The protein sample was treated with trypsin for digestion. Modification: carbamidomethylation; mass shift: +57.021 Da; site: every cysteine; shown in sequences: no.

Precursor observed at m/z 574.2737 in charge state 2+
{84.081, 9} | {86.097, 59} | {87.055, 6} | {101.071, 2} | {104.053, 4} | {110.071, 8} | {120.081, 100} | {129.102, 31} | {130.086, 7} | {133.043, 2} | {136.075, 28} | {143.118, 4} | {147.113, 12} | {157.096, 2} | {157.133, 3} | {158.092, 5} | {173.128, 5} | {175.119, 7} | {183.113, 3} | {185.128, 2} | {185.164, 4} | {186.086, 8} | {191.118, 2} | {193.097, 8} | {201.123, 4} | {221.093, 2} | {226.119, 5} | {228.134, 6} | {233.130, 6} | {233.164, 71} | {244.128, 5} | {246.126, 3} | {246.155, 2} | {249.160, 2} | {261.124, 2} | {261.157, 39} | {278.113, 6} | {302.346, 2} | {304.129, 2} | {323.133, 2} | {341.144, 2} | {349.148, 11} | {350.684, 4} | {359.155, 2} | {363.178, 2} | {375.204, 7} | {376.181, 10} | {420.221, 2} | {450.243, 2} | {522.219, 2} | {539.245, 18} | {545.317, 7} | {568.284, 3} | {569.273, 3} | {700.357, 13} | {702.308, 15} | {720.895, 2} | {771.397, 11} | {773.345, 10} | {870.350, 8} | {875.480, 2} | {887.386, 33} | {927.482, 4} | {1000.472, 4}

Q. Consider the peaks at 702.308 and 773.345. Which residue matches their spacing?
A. A gap of 71.037 fits alanine (A), residue mass 71.037.

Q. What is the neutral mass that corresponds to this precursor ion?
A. 1146.533 Da, calculated as (m/z − 1.00728) × 2.

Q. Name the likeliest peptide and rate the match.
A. FLNAYYDNK
Certainty: firm

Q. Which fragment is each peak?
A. 147.113 y1 | 376.181 y3 | 539.245 y4 | 702.308 y5 | 773.345 y6 | 1000.472 y8 | 261.157 b2 | 375.204 b3 | 887.386 b7 | 129.102 y1-18 | 130.086 y1-17 | 244.128 y2-17 | 359.155 y3-17 | 522.219 y4-17 | 261.124 y4-18^2+ | 233.164 a2 | 158.092 internal-NA-28 | 186.086 internal-NA | 228.134 internal-LN | 349.148 internal-NAY | 84.081 Imm-K-17 | 86.097 Imm-L/I | 87.055 Imm-N | 120.081 Imm-F | 136.075 Imm-Y